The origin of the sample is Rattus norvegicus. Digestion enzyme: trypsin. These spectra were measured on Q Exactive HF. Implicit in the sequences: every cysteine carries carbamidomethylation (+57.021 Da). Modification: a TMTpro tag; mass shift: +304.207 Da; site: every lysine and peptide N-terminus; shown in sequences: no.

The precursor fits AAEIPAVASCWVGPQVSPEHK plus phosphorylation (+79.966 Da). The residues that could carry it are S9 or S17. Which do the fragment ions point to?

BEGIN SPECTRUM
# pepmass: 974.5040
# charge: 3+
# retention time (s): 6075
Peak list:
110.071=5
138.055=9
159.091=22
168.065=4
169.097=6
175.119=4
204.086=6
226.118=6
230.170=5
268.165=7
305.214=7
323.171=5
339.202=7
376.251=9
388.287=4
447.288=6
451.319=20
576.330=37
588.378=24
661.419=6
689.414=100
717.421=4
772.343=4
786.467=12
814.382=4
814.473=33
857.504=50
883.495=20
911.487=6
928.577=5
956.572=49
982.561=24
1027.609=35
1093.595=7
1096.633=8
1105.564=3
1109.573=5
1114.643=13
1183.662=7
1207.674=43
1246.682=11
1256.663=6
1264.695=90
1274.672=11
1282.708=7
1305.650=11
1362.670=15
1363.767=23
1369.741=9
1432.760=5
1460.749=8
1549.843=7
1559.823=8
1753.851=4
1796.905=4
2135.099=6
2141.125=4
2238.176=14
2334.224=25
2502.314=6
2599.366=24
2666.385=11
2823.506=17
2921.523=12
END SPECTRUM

site: S17 | peptide: AAEIPAVASCWVGPQVS[Phospho]PEHK. Judged by b9 at 1114.643, b10 at 1274.672 and y9 at 1362.670, the fit is to S17 and not to S9.

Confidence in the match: confident
Peaks accounted for: immonium H 110.071 | immonium W 159.091 | int(PA) 169.097 | int(PQ) 226.118 | int(PAV) 268.165 | intact tag 305.214 | int(PAVA) 339.202 | b1 376.251 | b2 447.288 | y1 451.319 | b3 576.330 | y2 588.378 | a4 661.419 | b4 689.414 | y3 717.421 | b5 786.467 | y4 814.473 | b6 857.504 | y5-H3PO4 883.495 | a7 928.577 | b7 956.572 | y6-H3PO4 982.561 | b8 1027.609 | b9-H2O 1096.633 | b9 1114.643 | y8-H3PO4 1207.674 | a10 1246.682 | b10-H2O 1256.663 | y9-H3PO4 1264.695 | b10 1274.672 | y8 1305.650 | y9 1362.670 | y10-H3PO4 1363.767 | a11 1432.760 | b11 1460.749 | y11-H3PO4 1549.843 | b12 1559.823 | y13-H3PO4 1796.905 | y17-H3PO4 2135.099